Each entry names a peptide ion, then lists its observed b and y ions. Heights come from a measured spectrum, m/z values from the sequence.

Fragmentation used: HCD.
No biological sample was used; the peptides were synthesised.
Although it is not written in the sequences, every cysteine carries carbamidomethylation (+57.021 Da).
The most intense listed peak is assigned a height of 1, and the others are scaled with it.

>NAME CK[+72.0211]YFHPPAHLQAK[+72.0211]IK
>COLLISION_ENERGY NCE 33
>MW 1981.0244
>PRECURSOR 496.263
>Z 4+
mass	I(rel)	annotation
147.1128	0.368	y1
260.1969	0.175	y2
386.7500	0.035	y6 2+
392.2363	0.147	y10 3+
437.9226	0.064	y11 3+
455.2794	0.264	y7 2+
460.3130	0.119	y3
490.7980	0.080	y8 2+
531.3501	0.319	y4
539.3244	0.393	y9 2+
541.2998	0.124	y13 3+
587.8508	1.000	y10 2+
608.0052	0.078	y14 3+
656.3802	0.039	y11 2+
659.4086	0.280	y5
772.4927	0.198	y6
909.5516	0.063	y7
980.5887	0.058	y8
1077.6415	0.081	y9
1174.6942	0.035	y10

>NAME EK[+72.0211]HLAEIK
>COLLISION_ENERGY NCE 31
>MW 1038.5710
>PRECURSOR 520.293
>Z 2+
mass	I(rel)	annotation
147.1128	1.000	y1
260.1969	0.330	y2
330.1660	0.082	b2
355.7134	0.114	y6 2+
389.2395	0.049	y3
447.2400	0.100	b7 2+
455.7715	0.011	y7 2+
460.2766	0.105	y4
467.2249	0.093	b3
573.3607	0.137	y5
580.3090	0.086	b4
651.3461	0.133	b5
710.4196	0.222	y6
780.3887	0.087	b6

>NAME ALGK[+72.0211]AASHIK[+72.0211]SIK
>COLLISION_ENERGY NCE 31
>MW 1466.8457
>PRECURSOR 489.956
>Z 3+
mass	I(rel)	annotation
147.1128	0.451	y1
185.1284	0.246	b2
242.1499	0.032	b3
260.1969	0.110	y2
330.7182	0.012	y5 2+
336.1898	0.004	b7 2+
347.2289	0.093	y3
399.2476	0.045	y6 2+
442.2660	0.041	b4
442.7636	0.064	y7 2+
478.2822	0.319	y8 2+
513.3031	0.013	b5
513.8007	0.285	y9 2+
547.3450	0.089	y4
613.8588	0.054	y10 2+
642.3695	1.000	y11 2+
660.4291	0.078	y5
698.9116	0.024	y12 2+
797.4880	0.091	y6
884.5200	0.127	y7
955.5571	0.172	y8
1026.5942	0.123	y9
1121.6313	0.014	b10
1226.7103	0.018	y10

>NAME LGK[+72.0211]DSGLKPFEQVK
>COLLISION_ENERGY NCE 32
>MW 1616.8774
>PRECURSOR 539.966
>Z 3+
mass	I(rel)	annotation
147.1128	0.700	y1
171.1128	0.293	b2
246.1812	0.109	y2
371.2289	0.141	b3
374.2054	0.247	y6 2+
374.2398	0.031	y3
438.2529	0.105	y7 2+
486.2558	0.129	b4
494.7949	0.011	y8 2+
503.2824	0.020	y4
523.3057	0.032	y9 2+
566.8217	0.110	y10 2+
573.2878	0.025	b5
622.8297	0.014	b11 2+
624.3351	0.360	y11 2+
630.3093	0.105	b6
724.3932	0.321	y12 2+
736.3932	0.031	b13 2+
743.3934	0.055	b7
747.4036	0.833	y6
752.9039	1.000	y13 2+
871.4883	0.011	b8
875.4985	0.100	y7
1045.6040	0.012	y9